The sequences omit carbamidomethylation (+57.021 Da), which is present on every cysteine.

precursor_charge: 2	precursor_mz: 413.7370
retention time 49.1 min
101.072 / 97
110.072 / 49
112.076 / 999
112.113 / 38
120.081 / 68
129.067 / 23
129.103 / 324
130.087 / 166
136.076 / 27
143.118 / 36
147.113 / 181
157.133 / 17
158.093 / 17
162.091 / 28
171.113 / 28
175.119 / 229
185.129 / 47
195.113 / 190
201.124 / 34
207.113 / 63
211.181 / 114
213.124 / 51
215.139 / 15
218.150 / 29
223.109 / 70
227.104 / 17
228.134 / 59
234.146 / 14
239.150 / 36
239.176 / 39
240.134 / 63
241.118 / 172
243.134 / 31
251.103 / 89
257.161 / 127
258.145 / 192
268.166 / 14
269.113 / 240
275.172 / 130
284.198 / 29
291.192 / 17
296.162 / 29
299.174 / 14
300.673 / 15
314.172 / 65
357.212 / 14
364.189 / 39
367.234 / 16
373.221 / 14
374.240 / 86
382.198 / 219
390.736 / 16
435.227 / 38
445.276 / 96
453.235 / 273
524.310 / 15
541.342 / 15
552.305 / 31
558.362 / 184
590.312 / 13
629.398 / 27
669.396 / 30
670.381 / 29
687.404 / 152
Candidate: [+42.0106]-PELAVQK
ID confidence: 99%
Not ruled out: none
Modified residues: acetylation on the N-terminus; Chemical formula: C37H63N9O12; Precursor error: -0.2 ppm; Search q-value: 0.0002; Protein match: 26S proteasome non-ATPase regulatory subunit 7 (PSMD7, P51665); Position in protein: 2-8; Organism: Homo sapiens; Neutral mass: 825.459 Da; Residues whose order the peaks leave open: none
Ion assignments:
immonium Q 101.072
a1 112.076
y1-H2O 129.103
y1-NH3 130.087
int AV-CO 143.118
y1 147.113
int LA-CO 157.133
int AV 171.113
int LA 185.129
int EL-CO 215.139
int VQ 228.134
a2 241.118
int EL 243.134
b2-H2O 251.103
y2-H2O 257.161
y2-NH3 258.145
b2 269.113
y2 275.172
int LAV 284.198
int ELA-H2O 296.162
int AVQ 299.174
int ELA 314.172
y3-NH3 357.212
b3-H2O 364.189
y3 374.240
b3 382.198
b4-H2O 435.227
y4 445.276
b4 453.235
a5 524.310
b5 552.305
y5 558.362
y6-H2O 669.396
y6-NH3 670.381
y6 687.404

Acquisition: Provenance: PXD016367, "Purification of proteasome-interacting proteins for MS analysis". Biological source: Homo sapiens. The protein sample was treated with trypsin for digestion. Spectra were recorded on Q Exactive using HCD fragmentation.